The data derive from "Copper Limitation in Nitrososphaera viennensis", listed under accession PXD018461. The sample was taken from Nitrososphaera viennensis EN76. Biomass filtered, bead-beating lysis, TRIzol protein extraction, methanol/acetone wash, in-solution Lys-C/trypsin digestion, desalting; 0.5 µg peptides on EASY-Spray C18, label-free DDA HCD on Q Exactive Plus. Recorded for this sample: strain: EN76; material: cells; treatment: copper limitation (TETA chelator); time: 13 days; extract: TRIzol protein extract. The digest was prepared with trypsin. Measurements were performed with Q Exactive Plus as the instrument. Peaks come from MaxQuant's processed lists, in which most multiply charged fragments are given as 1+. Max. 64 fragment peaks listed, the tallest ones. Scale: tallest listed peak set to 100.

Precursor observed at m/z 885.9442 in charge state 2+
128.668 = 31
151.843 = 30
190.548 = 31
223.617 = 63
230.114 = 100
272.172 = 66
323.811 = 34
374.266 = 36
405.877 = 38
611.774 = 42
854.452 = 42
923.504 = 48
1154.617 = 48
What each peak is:
230.114	b2
923.504	y8
Best match: TQATGELM(+15.99)HAELLANR (0.60)
Measured neutral mass: 1769.874 Da